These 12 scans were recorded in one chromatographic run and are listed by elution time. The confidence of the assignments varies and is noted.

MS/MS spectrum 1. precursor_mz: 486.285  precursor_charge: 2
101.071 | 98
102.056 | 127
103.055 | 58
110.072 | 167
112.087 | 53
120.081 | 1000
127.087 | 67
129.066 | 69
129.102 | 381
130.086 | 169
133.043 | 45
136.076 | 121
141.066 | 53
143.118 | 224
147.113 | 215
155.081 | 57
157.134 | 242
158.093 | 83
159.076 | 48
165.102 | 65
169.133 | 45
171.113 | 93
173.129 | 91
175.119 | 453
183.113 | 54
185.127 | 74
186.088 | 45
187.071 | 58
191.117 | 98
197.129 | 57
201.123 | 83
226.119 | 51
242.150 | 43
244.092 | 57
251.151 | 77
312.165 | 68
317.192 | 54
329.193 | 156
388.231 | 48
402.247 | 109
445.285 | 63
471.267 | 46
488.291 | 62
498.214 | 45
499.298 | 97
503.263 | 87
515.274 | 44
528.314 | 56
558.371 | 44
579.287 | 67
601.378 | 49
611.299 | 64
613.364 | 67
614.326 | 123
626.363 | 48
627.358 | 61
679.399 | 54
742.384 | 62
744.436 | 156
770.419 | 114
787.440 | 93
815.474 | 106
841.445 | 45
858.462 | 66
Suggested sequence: IAGELK[Carbamyl]AAR (strong, 85%)
Peak labels: 175.12 y(1), 157.13 a(2), 102.06 E immonium, 770.42 y(7)-NH3, 787.44 y(7), 158.09 y(1)-NH3, 185.13 b(2), 488.29 y(4), 317.19 y(3), 112.09 R-NH3 immonium, 601.38 y(5), 471.27 y(4)-NH3, 841.45 y(8)-NH3, 242.15 b(3)

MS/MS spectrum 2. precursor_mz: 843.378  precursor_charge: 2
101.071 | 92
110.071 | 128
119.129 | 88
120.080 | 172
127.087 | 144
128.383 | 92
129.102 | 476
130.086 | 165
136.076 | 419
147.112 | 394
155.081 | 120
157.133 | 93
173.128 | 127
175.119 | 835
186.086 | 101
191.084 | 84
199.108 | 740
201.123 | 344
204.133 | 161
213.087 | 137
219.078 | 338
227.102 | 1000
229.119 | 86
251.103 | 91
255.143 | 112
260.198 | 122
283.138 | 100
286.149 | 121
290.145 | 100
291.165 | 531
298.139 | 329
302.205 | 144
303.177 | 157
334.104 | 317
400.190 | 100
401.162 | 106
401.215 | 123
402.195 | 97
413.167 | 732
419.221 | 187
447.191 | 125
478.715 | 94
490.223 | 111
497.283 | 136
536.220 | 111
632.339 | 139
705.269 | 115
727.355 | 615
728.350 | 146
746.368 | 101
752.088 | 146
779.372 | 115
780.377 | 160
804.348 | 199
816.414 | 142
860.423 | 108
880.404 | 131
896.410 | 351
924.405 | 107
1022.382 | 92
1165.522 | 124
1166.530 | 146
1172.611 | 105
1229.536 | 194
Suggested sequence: LDPEADYTM[Oxidation]NVQSGK as its M+2 isotope (very strong, 99%)
Peak labels: 413.17 int(DPEA), 291.17 y(3), 129.10 y(1)-H2O, 136.08 Y immonium, 147.11 y(1), 201.12 a(2), 298.14 int(PEA), 804.35 b(7), 1229.54 y(11), 419.22 y(4), 130.09 y(1)-NH3, 204.13 y(2), 780.38 y(7) M+1, 816.41 y(8)-CH4SO, 632.34 y(6), 880.40 y(8), 401.22 y(4)-H2O, 779.37 y(7), 402.20 y(4)-NH3, 101.07 Q immonium, 229.12 b(2)

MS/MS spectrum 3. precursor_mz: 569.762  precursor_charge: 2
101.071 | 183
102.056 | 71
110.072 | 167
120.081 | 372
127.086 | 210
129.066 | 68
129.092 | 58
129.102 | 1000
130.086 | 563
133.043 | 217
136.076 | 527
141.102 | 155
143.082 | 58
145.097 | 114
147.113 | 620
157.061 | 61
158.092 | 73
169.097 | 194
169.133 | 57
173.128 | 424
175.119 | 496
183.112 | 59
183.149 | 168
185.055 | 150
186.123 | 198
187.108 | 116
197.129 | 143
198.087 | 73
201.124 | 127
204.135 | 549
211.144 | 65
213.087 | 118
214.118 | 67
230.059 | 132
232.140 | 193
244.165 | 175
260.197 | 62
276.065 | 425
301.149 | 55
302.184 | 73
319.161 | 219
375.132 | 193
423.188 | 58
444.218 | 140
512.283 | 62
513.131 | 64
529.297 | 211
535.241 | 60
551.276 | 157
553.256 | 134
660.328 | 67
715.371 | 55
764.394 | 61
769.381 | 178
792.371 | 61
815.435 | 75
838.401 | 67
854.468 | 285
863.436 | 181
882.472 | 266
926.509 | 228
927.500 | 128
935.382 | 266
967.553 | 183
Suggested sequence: C[Carbamidomethyl]DVNVPLDGK + a sodium ion in place of a proton (+21.982 Da) (site open) (strong, 90%)
Peak labels: 129.10 y(1)-H2O, 147.11 y(1), 130.09 y(1)-NH3, 204.14 y(2), 276.07 b(2), 935.38 b(8), 133.04 a(1), 186.12 y(2)-H2O, 375.13 b(3), 551.28 y(5), 187.11 y(2)-NH3, 764.39 y(7)

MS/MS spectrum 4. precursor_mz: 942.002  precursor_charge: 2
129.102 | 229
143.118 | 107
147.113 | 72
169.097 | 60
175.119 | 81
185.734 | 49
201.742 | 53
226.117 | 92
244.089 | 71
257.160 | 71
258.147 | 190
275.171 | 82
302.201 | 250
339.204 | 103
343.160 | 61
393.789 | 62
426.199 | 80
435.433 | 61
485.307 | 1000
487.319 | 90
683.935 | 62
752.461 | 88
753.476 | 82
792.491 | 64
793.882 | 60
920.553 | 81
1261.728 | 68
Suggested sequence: AVGDATTTGTSPAPAVPLQK as its M+1 isotope (strong, 90%)
Peak labels: 485.31 y(4), 129.10 y(1)-H2O, 258.15 y(2)-NH3, 143.12 a(2), 339.20 int(PLQ), 752.46 y(7), 275.17 y(2), 920.55 y(9), 147.11 y(1), 257.16 y(2)-H2O, 343.16 b(4), 169.10 int(PA)

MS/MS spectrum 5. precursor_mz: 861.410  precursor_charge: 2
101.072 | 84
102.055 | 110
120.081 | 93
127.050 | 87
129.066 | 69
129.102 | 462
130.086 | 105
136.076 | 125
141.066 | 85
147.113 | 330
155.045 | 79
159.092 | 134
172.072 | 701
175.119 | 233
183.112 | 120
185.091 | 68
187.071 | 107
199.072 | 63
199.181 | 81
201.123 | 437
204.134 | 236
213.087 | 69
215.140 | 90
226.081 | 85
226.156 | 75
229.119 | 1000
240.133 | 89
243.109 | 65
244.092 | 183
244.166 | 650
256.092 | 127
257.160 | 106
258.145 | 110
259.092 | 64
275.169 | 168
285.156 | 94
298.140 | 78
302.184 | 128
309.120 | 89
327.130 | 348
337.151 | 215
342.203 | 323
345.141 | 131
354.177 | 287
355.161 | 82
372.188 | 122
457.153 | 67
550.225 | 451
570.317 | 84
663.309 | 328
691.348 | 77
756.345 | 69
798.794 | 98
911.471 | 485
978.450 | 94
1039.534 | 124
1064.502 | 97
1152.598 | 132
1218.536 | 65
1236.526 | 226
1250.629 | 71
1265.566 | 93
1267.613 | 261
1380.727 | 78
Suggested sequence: GNISIEEESVIC[Carbamidomethyl]DQK as its M+1 isotope (very strong, 99%)
Peak labels: 172.07 b(2), 129.10 y(1)-H2O, 550.23 y(4), 147.11 y(1), 663.31 y(5), 354.18 b(4)-H2O, 1236.53 y(10), 275.17 y(2), 372.19 b(4), 102.06 E immonium, 258.15 y(2)-NH3, 257.16 a(3), 130.09 y(1)-NH3, 285.16 b(3), 978.45 y(8), 101.07 Q immonium, 355.16 b(4)-NH3, 155.05 b(2)-NH3, 1218.54 y(10)-H2O

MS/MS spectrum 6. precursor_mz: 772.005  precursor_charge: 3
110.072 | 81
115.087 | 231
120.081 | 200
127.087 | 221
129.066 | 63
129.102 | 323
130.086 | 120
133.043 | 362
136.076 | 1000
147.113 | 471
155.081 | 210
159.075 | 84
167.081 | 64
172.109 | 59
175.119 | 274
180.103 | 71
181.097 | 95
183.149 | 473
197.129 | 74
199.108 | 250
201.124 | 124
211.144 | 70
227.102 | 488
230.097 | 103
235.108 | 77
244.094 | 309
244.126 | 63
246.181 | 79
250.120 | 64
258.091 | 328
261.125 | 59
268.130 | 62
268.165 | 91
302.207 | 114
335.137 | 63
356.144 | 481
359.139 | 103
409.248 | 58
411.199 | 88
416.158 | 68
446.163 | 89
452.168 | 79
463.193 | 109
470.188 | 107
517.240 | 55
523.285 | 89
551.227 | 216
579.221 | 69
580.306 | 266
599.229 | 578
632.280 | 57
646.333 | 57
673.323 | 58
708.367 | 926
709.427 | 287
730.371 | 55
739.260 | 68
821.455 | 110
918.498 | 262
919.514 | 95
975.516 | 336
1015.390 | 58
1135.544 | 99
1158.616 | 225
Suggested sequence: AGDPEEPC[Carbamidomethyl]TGYC[Carbamidomethyl]GPIGAGNYVK as its M+2 isotope (very strong, 99%)
Peak labels: 136.08 Y immonium, 708.37 y(7), 599.23 b(6), 227.10 int(PE), 356.14 int(PEE), 183.15 int(PI-CO), 147.11 y(1), 133.04 C(cam) immonium, 975.52 y(10), 258.09 int(PC[Carbamidomethyl]), 129.10 y(1)-H2O, 244.09 b(3), 580.31 y(5), 918.50 y(9), 199.11 int(PE-CO), 127.09 int(GP-CO), 155.08 int(GP), 130.09 y(1)-NH3, 821.46 y(8), 470.19 b(5), 359.14 int(PC[Carbamidomethyl]T), 230.10 int(PC[Carbamidomethyl]-CO), 1135.54 y(11), 268.17 int(GPI), 523.29 y(4), 159.08 int(TG), 246.18 y(2), 211.14 int(PI), 579.22 int(PC[Carbamidomethyl]TGY), 416.16 int(PC[Carbamidomethyl]TG), 335.14 int(GNY), 129.07 b(2), 409.25 y(3)

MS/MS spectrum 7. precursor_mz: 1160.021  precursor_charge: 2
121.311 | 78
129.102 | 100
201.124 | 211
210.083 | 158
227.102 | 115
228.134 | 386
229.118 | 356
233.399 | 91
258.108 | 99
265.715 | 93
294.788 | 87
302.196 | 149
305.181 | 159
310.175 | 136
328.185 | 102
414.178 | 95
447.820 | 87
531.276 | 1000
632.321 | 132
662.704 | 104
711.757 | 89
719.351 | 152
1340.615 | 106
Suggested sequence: EVVQEC[Carbamidomethyl]GITYC[Carbamidomethyl]M[Oxidation]LSTPEASK as its M+1 isotope (strong, 90%)
Peak labels: 531.28 y(5), 228.13 int(VQ), 229.12 b(2), 201.12 a(2), 305.18 y(3), 719.35 y(7), 310.18 b(3)-H2O, 632.32 y(6), 227.10 int(PE), 328.19 b(3), 129.10 y(1)-H2O, 258.11 int(QE)

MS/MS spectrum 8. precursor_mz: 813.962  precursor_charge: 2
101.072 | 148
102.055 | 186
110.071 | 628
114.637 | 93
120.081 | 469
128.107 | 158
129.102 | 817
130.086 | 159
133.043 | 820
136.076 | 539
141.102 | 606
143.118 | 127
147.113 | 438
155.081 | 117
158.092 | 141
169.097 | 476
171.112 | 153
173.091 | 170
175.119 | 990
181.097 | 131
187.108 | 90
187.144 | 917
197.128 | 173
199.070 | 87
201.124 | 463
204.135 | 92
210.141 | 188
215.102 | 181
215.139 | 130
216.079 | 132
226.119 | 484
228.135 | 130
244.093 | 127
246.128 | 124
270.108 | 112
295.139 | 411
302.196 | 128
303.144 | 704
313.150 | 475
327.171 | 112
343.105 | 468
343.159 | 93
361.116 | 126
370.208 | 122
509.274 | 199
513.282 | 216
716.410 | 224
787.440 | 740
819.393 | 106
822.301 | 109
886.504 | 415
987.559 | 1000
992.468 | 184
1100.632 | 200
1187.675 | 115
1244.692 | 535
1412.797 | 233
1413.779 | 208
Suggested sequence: TIPAGSITVAQTQALR (very strong, 99%)
Peak labels: 987.56 y(9), 175.12 y(1), 187.14 a(2), 787.44 y(7), 1244.69 y(12), 226.12 int(PAG), 313.15 int(PAGS), 886.50 y(8), 1412.80 y(14), 716.41 y(6), 1100.63 y(10), 509.27 b(6)-H2O, 197.13 b(2)-H2O, 101.07 Q immonium, 158.09 y(1)-NH3, 215.14 b(2), 1187.68 y(11)

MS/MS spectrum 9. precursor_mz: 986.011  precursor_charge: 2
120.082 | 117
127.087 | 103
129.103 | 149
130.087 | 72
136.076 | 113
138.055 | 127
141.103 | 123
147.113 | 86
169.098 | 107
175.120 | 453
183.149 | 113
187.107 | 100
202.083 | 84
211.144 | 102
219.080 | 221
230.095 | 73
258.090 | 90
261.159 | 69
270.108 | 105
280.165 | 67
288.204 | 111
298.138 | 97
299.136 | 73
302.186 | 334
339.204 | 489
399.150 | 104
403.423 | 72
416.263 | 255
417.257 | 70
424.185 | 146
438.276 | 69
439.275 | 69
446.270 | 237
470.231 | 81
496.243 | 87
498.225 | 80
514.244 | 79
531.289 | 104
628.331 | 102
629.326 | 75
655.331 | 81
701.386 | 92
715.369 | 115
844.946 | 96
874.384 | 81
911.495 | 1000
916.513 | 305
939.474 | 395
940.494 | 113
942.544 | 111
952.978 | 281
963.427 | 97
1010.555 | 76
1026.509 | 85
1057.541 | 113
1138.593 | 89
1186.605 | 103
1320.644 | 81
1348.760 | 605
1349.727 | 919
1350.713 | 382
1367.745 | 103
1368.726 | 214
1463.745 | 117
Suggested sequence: GPDEVNLLTDPTVTSVANK as its M+1 isotope (weak, 40%)
Peak labels: 939.47 b(9), 916.51 y(9), 129.10 y(1)-H2O, 270.11 b(3), 399.15 b(4), 127.09 a(2), 701.39 y(7)-NH3, 147.11 y(1), 498.23 b(5), 130.09 y(1)-NH3, 261.16 y(2)

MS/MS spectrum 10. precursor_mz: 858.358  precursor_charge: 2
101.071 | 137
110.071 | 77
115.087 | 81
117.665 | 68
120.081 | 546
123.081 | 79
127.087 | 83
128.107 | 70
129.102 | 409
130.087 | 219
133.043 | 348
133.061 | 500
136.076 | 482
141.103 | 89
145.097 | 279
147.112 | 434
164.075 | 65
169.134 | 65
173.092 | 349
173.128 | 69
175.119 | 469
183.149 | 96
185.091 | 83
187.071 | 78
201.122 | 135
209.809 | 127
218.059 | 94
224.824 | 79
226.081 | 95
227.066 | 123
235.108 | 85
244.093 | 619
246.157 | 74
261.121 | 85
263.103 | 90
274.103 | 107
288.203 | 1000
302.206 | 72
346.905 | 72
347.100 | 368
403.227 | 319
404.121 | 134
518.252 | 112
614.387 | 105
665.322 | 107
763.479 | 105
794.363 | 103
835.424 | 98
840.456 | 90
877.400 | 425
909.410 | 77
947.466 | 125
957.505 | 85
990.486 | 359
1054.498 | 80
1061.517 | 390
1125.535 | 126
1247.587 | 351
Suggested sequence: DQC[Carbamidomethyl]GEALM[Oxidation]EFDDLR as its M+1 isotope (very strong, 99%)
Peak labels: 288.20 y(2), 244.09 b(2), 120.08 F immonium, 175.12 y(1), 877.40 y(7)-CH4SO, 1061.52 y(9)-CH4SO, 347.10 int(C[Carbamidomethyl]GE), 990.49 y(8)-CH4SO, 1247.59 y(11)-CH4SO, 133.04 C(cam) immonium, 403.23 y(3), 101.07 Q immonium, 404.12 b(3), 1125.54 y(9), 227.07 b(2)-NH3, 518.25 y(4), 665.32 y(5), 794.36 y(6), 226.08 b(2)-H2O, 1054.50 y(8)

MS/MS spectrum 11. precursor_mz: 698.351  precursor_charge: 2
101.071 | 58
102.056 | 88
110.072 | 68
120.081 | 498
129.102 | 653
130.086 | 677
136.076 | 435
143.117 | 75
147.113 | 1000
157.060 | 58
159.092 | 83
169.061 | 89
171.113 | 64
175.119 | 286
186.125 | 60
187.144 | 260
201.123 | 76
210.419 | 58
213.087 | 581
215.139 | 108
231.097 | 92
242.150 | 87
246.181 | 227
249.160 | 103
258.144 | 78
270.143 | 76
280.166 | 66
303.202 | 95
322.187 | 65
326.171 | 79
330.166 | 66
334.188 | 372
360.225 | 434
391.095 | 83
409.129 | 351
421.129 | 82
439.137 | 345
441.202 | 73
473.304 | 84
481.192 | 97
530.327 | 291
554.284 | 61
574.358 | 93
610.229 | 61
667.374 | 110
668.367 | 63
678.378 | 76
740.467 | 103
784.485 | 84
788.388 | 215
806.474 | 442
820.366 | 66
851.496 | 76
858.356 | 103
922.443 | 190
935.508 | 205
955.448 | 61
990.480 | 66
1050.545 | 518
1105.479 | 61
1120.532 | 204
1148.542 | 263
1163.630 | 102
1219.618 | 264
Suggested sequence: ETIDTM[Oxidation]RAELAK as its M+2 isotope (very weak, 35%)
Peak labels: 147.11 y(1), 130.09 y(1)-NH3, 129.10 y(1)-H2O, 213.09 b(2)-H2O, 1050.55 y(9), 935.51 y(8), 1163.63 y(10), 231.10 b(2), 102.06 a(1), 326.17 b(3)-H2O, 201.12 y(2)-NH3, 441.20 b(4)-H2O

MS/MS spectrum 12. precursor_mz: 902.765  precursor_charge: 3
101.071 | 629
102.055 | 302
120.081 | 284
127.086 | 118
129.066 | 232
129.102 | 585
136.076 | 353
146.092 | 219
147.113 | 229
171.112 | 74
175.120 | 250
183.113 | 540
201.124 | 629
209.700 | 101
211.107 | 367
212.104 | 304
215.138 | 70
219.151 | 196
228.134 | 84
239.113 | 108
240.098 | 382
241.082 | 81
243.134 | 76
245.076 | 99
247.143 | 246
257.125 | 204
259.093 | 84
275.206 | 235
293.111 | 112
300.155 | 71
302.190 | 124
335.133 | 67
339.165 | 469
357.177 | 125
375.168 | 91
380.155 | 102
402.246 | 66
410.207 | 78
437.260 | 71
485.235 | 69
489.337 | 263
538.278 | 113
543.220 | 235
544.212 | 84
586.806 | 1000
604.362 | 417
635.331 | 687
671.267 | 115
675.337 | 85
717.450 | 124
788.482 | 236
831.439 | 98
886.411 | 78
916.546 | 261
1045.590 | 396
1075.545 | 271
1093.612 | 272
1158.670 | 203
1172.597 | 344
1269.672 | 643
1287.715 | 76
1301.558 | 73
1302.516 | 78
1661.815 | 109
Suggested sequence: EVQQGPNYEDEEELEQAIDTIKK as its M+1 isotope (strong, 95%)
Peak labels: 101.07 Q immonium, 201.12 a(2), 129.10 y(1)-H2O, 339.17 b(3)-H2O, 604.36 y(5), 1045.59 y(9), 211.11 b(2)-H2O, 136.08 Y immonium, 102.06 a(1), 489.34 y(4), 916.55 y(8), 788.48 y(7), 275.21 y(2), 147.11 y(1), 1158.67 y(10), 357.18 b(3), 717.45 y(6), 375.17 int(PNY), 1287.72 y(11), 300.16 int(AID), 485.24 b(4)

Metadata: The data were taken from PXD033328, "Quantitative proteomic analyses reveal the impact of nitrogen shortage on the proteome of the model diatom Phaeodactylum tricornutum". The sample was prepared from Phaeodactylum tricornutum. Experimental condition: strain: Pt1 CCMP2561; material: cells; time: 7 days. Digest: trypsin. The mass spectrometer used was Q Exactive HF, with HCD as the fragmentation method.